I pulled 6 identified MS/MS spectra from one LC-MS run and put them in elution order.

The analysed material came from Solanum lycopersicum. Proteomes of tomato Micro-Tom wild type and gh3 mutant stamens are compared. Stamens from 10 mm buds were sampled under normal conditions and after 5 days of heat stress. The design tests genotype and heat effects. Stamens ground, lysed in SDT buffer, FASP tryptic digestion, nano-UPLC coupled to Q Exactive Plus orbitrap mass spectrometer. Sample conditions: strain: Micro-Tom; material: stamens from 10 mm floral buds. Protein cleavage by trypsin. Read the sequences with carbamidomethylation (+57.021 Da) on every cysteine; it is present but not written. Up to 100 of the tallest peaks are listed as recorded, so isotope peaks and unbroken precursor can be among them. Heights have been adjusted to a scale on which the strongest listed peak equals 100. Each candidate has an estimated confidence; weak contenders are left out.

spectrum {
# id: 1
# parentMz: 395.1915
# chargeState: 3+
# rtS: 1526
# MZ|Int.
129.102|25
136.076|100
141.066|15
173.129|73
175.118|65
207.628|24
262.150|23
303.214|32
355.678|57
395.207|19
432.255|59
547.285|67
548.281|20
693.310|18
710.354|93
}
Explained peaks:
175.118  y_1
303.214  y_2
432.255  y_3
547.285  y_4
710.354  y_5
355.678  y_5²⁺
207.628  y_3-H2O²⁺
693.310  y_5-NH3
136.076  Imm-Y
ID: EGSSLYDEKR
Est. probability: 99%
Neutral mass: 1182.553 Da

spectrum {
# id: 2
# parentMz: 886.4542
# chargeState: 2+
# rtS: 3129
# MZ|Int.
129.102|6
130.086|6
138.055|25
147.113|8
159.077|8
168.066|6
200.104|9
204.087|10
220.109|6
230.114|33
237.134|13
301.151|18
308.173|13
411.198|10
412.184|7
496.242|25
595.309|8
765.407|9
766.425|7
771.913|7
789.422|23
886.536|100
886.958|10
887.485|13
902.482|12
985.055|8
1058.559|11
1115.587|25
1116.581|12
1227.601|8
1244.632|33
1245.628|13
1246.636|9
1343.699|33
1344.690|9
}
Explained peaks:
147.113  y_1
496.242  y_4
595.309  y_5
765.407  y_7
902.482  y_8
1058.559  y_10
1115.587  y_11
1244.632  y_12
1343.699  y_13
159.077  b_2
230.114  b_3
301.151  b_4
129.102  y_1-H2O
130.086  y_1-NH3
1227.601  y_12-NH3
411.198  b_5-H2O
412.184  b_5-NH3
200.104  int AQ
237.134  int VH
308.173  int HGL
1116.581  y_11 isotope
1245.628  y_12 isotope
1246.636  y_12 2nd isotope
ID: TGAAQVEGGVHGLVGYEK
Est. probability: 99%
Neutral mass: 1770.894 Da

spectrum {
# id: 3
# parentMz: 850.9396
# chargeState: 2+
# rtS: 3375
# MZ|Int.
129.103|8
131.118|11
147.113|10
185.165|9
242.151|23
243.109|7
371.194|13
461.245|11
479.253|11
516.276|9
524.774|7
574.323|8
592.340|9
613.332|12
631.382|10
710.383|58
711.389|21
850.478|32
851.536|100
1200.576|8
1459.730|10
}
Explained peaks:
147.113  y_1
631.382  y_5
1459.730  y_12
242.151  b_2
371.194  b_3
129.103  y_1-H2O
479.253  y_8-NH3²⁺
1200.576  y_10-NH3
ID: LQEIQDDLDKINEK
Est. probability: 90%
Neutral mass: 1699.865 Da

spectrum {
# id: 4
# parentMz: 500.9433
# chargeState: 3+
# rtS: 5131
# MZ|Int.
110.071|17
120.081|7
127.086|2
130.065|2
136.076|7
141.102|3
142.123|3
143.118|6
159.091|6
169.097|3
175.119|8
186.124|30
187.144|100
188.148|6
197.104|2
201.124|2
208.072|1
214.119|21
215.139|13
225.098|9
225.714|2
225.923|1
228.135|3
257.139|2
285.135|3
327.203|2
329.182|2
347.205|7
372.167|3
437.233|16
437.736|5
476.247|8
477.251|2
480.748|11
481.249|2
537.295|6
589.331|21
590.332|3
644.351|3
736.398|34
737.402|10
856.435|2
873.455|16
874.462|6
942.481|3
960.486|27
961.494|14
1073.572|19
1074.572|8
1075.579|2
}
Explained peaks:
175.119  y_1
347.205  y_3
476.247  y_4
589.331  y_5
736.398  y_6
873.455  y_7
437.233  y_7²⁺
960.486  y_8
480.748  y_8²⁺
1073.572  y_9
537.295  y_9²⁺
215.139  b_2
329.182  b_3
856.435  y_7-NH3
942.481  y_8-H2O
187.144  a_2
186.124  int NV-CO
197.104  int SH-CO
201.124  int LS
214.119  int NV
225.098  int SH
228.135  int LN
257.139  int HF-CO
285.135  int HF
327.203  int LNV
372.167  int SHF
110.071  Imm-H
120.081  Imm-F
188.148  a_2 isotope
437.736  y_7²⁺ isotope
477.251  y_4 isotope
481.249  y_8²⁺ isotope
590.332  y_5 isotope
737.402  y_6 isotope
874.462  y_7 isotope
961.494  y_8 isotope
1074.572  y_9 isotope
1075.579  y_9 2nd isotope
ID: TLNVLSHFLETAR
Est. probability: 99%
Neutral mass: 1499.808 Da

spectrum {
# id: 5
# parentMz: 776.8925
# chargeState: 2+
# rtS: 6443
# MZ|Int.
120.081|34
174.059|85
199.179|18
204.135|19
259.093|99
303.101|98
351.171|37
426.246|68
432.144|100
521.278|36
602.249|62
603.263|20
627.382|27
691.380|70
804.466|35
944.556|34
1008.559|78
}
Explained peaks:
204.135  y_2
351.171  y_3
521.278  y_5
691.380  y_7
804.466  y_8
1008.559  y_10
174.059  b_1
303.101  b_2
432.144  b_3
602.249  b_5
627.382  y_7-CH4SO
944.556  y_10-CH4SO
259.093  int EE
120.081  Imm-F
ID: [Acetyl]-MEEIGFLGIGIM[Oxidation]GK
Est. probability: 99%
Neutral mass: 1551.770 Da

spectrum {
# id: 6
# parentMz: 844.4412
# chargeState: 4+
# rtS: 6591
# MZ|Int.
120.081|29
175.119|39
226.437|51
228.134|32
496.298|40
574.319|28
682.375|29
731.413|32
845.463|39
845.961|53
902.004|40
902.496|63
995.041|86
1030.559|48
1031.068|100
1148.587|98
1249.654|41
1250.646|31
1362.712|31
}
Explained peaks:
175.119  y_1
496.298  y_4
1148.587  y_10
1249.654  y_11
1362.712  y_12
731.413  y_13²⁺
902.004  y_16²⁺
995.041  y_18²⁺
1030.559  y_19²⁺
228.134  int VQ
1031.068  y_19²⁺ isotope
ID: NDTQSLVQDSQVASVLLDVLTSQNSHVHALR
Est. probability: 90%
Neutral mass: 3373.736 Da